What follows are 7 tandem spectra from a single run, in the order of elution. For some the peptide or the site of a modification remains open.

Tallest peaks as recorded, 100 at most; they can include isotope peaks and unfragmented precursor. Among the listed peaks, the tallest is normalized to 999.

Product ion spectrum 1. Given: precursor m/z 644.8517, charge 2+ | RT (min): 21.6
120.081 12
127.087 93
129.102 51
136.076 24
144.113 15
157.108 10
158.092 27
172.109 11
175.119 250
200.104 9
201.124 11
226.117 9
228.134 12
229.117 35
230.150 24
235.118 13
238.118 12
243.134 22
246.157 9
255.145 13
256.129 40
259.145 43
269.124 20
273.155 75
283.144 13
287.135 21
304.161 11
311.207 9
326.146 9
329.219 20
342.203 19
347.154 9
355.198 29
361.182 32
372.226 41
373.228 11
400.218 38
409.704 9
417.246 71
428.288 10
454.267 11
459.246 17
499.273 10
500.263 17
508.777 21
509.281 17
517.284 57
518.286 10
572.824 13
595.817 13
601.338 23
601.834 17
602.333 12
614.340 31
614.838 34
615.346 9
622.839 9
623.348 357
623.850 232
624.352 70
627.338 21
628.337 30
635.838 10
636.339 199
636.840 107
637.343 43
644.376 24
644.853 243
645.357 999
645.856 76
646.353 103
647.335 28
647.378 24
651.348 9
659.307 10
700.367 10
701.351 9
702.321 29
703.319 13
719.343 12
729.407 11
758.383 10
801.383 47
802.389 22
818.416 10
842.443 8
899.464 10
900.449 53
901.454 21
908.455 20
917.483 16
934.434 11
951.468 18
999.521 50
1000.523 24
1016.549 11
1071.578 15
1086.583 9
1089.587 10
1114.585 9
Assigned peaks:
y1	175.12
y2	304.16
y3	361.18
y4	517.28
y6	719.34
y7	818.42
y7^2	409.70
y8	917.48
y8^2	459.25
y9	1016.55
y9^2	508.78
b2	273.16
b3	372.23
b10	1114.59
y1-18	157.11
y1-17	158.09
y2-17	287.14
y4-18	499.27
y4-17	500.26
y6-17	702.32
y7-17	801.38
y8-18	899.46
y8-17	900.45
y9-17	999.52
b2-18	255.15
b2-17	256.13
b3-17	355.20
b4-17	454.27
a10	1086.58
parent-18^2	635.84
parent-17^2	636.34
parent^2	644.85
b3 iso1	373.23
y9^2 iso1	509.28
y4 iso1	518.29
parent-17^2 iso1	636.84
parent-17^2 iso2	637.34
y6-17 iso1	703.32
y7-17 iso1	802.39
y8-17 iso1	901.45
y9-17 iso1	1000.52
Best match: TK[Carbamyl]VVVSDRGER, probability 80%; else [Carbamyl]-TKVVVSDRGER, probability 5%

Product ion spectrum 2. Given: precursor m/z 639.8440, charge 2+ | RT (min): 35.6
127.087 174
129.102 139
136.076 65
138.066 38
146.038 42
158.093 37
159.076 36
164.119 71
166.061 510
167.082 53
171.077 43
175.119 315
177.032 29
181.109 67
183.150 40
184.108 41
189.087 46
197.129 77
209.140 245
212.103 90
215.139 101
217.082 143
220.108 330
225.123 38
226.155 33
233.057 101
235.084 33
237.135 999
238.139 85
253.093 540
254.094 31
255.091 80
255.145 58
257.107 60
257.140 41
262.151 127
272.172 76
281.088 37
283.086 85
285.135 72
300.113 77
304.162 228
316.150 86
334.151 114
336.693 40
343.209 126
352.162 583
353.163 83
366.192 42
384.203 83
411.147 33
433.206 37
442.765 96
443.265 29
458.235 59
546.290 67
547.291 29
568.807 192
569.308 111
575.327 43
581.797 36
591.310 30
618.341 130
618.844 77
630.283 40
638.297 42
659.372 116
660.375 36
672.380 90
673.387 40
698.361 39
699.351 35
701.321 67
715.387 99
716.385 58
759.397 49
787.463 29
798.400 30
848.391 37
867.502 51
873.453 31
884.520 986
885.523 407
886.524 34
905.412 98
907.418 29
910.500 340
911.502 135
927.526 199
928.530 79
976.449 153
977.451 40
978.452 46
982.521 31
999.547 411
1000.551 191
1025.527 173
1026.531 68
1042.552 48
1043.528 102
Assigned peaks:
y1	175.12
y2	304.16
y3	433.21
y4	546.29
y5	659.37
y7	927.53
y8	1042.55
b2	237.14
b3	352.16
y1-17	158.09
y7-17	910.50
y8-17	1025.53
y9-17^2	581.80
b3-18	334.15
b6-18	715.39
a2	209.14
b2 iso1	238.14
b3 iso1	353.16
y4 iso1	547.29
y5 iso1	660.38
b6-18 iso1	716.39
y7-17 iso1	911.50
y7 iso1	928.53
y8-17 iso1	1026.53
Best match: VHDPK[Carbamyl]LLEER, probability 85%

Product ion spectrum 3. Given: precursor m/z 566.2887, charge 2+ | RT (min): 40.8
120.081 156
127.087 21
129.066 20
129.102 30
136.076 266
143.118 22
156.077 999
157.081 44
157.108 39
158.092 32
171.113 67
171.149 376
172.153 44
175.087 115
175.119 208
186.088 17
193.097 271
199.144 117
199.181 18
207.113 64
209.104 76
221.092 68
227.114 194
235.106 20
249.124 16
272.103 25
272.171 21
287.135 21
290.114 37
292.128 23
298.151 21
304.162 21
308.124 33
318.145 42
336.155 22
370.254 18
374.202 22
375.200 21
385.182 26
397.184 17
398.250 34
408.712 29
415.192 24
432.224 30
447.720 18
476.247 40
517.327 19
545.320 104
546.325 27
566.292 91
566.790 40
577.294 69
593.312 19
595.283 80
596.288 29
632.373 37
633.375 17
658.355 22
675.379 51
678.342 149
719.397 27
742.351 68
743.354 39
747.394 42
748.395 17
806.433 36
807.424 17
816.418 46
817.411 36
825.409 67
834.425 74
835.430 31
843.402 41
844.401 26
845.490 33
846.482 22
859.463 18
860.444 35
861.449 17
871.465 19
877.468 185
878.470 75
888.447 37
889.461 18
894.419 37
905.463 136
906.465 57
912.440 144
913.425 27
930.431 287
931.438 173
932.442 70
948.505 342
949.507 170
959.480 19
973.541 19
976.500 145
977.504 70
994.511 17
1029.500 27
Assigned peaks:
y1	175.12
y2	304.16
y3	432.22
y4	595.28
y5	742.35
y6	843.40
y7	930.43
y8	1029.50
b2	199.14
b7	825.41
y1-18	157.11
y1-17	158.09
y2-17	287.14
y3-17	415.19
a2	171.15
int(STF-18)	318.15
int(STF)	336.16
imm. F	120.08
imm. Y	136.08
a2 iso1	172.15
y4 iso1	596.29
y5 iso1	743.35
y6 iso1	844.40
y7 iso1	931.44
y7 iso2	932.44
Best match: VVSTFYQER isolated at M+3, probability 90%

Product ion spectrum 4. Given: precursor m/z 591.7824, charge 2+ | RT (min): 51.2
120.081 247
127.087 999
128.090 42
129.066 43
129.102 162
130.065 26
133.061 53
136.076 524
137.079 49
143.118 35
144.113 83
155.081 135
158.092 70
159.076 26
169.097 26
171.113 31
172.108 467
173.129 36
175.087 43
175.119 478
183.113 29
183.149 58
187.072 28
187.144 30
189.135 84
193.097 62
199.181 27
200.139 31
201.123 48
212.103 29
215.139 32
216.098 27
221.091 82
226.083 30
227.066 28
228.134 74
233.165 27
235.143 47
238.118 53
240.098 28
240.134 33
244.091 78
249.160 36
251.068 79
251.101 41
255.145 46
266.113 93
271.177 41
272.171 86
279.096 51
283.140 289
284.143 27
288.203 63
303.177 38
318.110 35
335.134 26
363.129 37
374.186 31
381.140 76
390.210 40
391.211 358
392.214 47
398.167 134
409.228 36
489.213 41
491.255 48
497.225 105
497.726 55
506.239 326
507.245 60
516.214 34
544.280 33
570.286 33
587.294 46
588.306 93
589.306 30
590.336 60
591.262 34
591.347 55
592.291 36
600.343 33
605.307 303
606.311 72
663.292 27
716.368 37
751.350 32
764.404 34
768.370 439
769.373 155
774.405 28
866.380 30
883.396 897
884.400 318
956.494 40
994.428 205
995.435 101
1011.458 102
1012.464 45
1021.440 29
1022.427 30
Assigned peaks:
y1	175.12
y2	288.20
y3	391.21
y4	506.24
y5	605.31
y6	768.37
y7	883.40
y8	1011.46
y1-17	158.09
y2-17	271.18
y3-17	374.19
y4-17	489.21
y5-18	587.29
y6-17	751.35
y8-17	994.43
y8-18^2	497.23
b2-17	283.14
b3-17	398.17
a1	144.11
a2	272.17
int(QD-28)	216.10
int(QD)	244.09
int(DY-28)	251.10
int(DY)	279.10
int(VDC)	318.11
imm. Y	136.08
imm. Y iso1	137.08
b2-17 iso1	284.14
y3 iso1	392.21
y8-18^2 iso1	497.73
y4 iso1	507.25
y5 iso1	606.31
y6 iso1	769.37
y7 iso1	884.40
y8-17 iso1	995.44
y8 iso1	1012.46
Best match: K[+43.0058]QDYVDCLR, probability 20%; else [+43.0058]-KQDYVDCLR, probability 15%

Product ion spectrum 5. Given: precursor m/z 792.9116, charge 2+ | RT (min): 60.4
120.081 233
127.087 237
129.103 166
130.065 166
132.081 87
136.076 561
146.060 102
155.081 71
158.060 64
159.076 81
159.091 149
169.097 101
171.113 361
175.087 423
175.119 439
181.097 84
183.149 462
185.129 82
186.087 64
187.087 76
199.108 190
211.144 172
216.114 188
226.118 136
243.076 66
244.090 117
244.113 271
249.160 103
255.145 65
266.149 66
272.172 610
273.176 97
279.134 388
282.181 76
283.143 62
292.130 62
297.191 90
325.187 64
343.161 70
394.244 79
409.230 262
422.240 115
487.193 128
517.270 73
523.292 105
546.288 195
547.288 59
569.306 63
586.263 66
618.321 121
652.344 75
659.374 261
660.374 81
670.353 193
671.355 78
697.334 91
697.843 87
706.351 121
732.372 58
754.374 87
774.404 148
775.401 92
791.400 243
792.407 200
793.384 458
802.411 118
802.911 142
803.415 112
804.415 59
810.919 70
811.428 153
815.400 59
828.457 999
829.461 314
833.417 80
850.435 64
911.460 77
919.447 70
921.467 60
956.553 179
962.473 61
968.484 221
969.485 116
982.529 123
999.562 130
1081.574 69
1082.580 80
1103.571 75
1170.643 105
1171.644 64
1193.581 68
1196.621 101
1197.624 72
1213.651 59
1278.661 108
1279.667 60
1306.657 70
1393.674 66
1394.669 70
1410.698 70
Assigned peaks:
y1	175.12
y4	517.27
y5	618.32
y7	828.46
y8	999.56
y10	1213.65
b4	487.19
b5	586.26
b12	1410.70
y7-17	811.43
y8-17	982.53
y10-17	1196.62
b12-17	1393.67
b12-17^2	697.33
a2	216.11
int(QDV)	343.16
imm. W	159.09
y7 iso1	829.46
y10-17 iso1	1197.62
b12-17 iso1	1394.67
Best match: GWQDVK[Carbamyl]PITNVER, probability 90%

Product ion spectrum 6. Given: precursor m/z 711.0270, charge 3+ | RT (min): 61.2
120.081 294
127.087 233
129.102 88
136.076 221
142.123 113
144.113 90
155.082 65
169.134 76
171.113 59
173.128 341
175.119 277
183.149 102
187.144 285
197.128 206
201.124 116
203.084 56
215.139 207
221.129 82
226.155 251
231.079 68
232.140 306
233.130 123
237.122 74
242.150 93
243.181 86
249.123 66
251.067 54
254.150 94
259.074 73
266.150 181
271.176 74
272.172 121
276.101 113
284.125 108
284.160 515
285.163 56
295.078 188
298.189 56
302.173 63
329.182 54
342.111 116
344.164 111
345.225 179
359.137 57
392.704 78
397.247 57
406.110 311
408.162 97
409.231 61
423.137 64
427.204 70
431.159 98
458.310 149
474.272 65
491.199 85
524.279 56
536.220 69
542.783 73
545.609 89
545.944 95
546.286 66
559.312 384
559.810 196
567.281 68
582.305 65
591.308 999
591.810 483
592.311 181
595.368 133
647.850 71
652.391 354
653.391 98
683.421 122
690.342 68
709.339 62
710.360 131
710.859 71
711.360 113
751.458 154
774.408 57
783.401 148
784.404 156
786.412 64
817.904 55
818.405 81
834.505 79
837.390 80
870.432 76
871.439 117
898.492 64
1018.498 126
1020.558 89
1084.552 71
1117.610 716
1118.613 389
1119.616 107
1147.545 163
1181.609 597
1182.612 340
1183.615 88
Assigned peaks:
y1	175.12
y2	232.14
y3	345.23
y4	458.31
y5	595.37
y5^2	298.19
y6	652.39
y7	751.46
y8	898.49
y10	1084.55
y10^2	542.78
y11	1181.61
y11^2	591.31
y12^2	647.85
b2	215.14
b3	302.17
b7	837.39
y10-64	1020.56
y11-64	1117.61
y11-64^2	559.31
y11-18^2	582.31
b2-18	197.13
b3-18	284.16
b4-18	397.25
a2	187.14
int(PGE)	284.13
int(SIQ)	329.18
int(MM[Dioxidation]I)	408.16
int(QMM[Dioxidation])	423.14
int(PGEM[Oxidation])	431.16
int(IQMM[Dioxidation])	536.22
b3-18 iso1	285.16
y11-64^2 iso1	559.81
y11^2 iso1	591.81
y11^2 iso2	592.31
y6 iso1	653.39
y11-64 iso1	1118.61
y11-64 iso2	1119.62
y11 iso1	1182.61
y11 iso2	1183.62
Best match: ITSIQMM[Dioxidation]IPGEM[Oxidation]VGHLIGR, probability 45%; else ITSIQM[Dioxidation]MIPGEM[Oxidation]VGHLIGR, probability 40%

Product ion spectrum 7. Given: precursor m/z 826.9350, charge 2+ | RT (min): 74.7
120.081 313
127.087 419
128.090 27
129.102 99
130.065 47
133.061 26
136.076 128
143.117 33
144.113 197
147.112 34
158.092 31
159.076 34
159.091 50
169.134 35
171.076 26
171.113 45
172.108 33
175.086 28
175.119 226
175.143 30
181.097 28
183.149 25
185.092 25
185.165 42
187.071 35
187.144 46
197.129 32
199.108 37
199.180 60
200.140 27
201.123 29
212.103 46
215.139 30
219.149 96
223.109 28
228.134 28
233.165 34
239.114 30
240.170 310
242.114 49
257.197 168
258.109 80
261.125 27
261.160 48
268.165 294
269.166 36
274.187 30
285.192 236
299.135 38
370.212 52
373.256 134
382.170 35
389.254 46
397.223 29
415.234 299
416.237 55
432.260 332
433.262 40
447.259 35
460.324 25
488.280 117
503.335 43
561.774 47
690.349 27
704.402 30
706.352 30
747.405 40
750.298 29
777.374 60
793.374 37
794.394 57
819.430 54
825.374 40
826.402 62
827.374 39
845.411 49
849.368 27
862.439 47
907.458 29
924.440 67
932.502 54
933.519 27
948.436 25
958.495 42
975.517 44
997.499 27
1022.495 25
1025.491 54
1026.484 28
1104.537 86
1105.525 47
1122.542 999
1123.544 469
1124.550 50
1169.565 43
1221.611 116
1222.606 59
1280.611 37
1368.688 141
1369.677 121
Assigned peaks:
y1	175.12
y2	274.19
y3	373.26
y4	488.28
y7	777.37
y8	924.44
y9	1025.49
y10	1122.54
y10^2	561.77
y11	1221.61
y12	1368.69
b2	285.19
b3	432.26
b11	1280.61
y1-17	158.09
y10-18	1104.54
y10-17	1105.53
b2-17	268.17
b3-17	415.23
a1	144.11
a2	257.20
int(VP-28)	169.13
int(PT-28)	171.11
int(PT-18)	181.10
int(VP)	197.13
int(PT)	199.11
int(LF-28)	233.17
int(LF)	261.16
imm. F	120.08
b2-17 iso1	269.17
b3-17 iso1	416.24
b3 iso1	433.26
y10 iso1	1123.54
y10 iso2	1124.55
y11 iso1	1222.61
Best match: K[Carbamyl]LFVPTFSSDDVVR, probability 90%

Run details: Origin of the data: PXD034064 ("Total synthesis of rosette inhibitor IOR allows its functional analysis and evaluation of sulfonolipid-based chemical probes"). The study examines the function and protein binding partners of the bacterial sulfonolipid IOR-1A, an inhibitor of rosette formation in the choanoflagellate Salpingoeca rosetta. Synthetic photoaffinity IOR probes were applied to live cells or lysates of S. rosetta and of the bacteria Algoriphagus machipongonensis and Echinicola pacifica. After UV crosslinking, probe-bound proteins were enriched and identified by chemical proteomics. Protein cleavage by trypsin.